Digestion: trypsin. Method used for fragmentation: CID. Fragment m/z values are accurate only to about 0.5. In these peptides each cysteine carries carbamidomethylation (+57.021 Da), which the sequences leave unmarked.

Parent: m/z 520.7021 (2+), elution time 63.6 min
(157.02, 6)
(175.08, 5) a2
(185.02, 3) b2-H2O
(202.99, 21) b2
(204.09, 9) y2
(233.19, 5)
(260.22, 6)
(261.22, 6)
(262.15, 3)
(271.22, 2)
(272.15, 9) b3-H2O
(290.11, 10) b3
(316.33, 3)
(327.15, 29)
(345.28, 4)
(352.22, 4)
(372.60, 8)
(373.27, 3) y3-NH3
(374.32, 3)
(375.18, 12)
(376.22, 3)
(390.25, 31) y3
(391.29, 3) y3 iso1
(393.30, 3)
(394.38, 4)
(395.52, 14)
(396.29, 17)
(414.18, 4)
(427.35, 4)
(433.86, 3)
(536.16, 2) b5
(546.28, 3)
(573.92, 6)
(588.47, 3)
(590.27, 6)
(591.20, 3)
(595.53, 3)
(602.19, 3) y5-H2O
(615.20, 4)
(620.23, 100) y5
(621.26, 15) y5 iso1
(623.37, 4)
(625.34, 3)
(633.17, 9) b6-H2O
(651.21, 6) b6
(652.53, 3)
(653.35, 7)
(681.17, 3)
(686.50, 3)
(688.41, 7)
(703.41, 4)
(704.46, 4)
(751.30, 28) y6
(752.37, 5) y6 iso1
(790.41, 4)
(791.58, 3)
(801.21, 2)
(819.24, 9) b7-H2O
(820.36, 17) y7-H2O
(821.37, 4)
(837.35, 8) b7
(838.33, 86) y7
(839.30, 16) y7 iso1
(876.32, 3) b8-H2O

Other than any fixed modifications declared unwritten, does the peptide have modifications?
No modifications to list.

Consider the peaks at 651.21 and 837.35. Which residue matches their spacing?
Observed difference: 186.14. Matching residue: tryptophan (W). Residue mass: 186.08.

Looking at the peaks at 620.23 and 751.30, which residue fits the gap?
Between the peaks lies a gap of 131.07, matching methionine (M), for which the residue mass is 131.04.

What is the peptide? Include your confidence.
SDSMDDWGK
Assignment confidence: 0.99

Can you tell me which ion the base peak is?
Identity of m/z 620.23: y5 - the last 5 residues (DDWGK), charge 1+.

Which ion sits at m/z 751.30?
At m/z 751.30: y6, corresponding to the last 6 residues (MDDWGK), charge 1+.

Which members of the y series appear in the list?
y2, y3, y5, y6 and y7.

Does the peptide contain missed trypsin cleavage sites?
None were missed.